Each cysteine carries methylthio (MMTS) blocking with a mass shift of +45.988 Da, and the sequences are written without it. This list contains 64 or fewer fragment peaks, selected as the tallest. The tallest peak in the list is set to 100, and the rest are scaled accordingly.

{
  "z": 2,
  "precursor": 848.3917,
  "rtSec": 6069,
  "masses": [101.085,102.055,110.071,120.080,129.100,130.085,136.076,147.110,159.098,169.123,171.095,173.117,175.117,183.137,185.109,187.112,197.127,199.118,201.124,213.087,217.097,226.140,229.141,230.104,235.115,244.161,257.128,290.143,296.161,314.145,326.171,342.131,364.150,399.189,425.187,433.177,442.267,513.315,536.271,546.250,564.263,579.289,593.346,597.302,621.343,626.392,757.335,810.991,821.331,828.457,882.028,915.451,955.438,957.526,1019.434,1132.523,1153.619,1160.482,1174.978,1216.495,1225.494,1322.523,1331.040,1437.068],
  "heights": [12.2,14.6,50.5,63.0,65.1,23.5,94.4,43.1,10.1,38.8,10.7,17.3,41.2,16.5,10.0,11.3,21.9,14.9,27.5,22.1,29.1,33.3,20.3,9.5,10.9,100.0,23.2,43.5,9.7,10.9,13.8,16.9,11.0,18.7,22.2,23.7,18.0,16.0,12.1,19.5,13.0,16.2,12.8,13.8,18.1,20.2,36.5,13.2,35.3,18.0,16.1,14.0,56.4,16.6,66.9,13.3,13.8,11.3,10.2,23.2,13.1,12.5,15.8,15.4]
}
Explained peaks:
147.110,y1
821.331,y7
1019.434,y9
1132.523,y10
364.150,b3
564.263,b5
130.085,y1-NH3
757.335,y7-CH4SO
955.438,y9-CH4SO
433.177,b4-H2O
546.250,b5-H2O
536.271,a5
102.055,immonium E
120.080,immonium F
Sequence: TDFSLIPTPM[Oxidation]GDEEK [fairly confident, 90%]
PTMs: oxidation on M10
Formula: C73H114N16O28S
Calculated mass: 1694.7709 Da
Precursor mass error: -1.2 ppm
Matched intensity: 28%
Bonds covered: 5 of 14
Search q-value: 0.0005
Stretches of unproven order: T1-F3, S4-L5, P7-T8, P9-E14

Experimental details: The sample analysed here came from Campylobacter jejuni subsp. jejuni 81116. Sample details: strain: 81116; genome: CP000814; material: cells; extract: periplasmic proteins (osmotic shock, TCA precipitation); medium: BHI with 5% fetal bovine serum; time: 16-18 h; setting: microaerobic, 37 °C. The protein sample was treated with trypsin for digestion. Spectra were acquired on Q Exactive.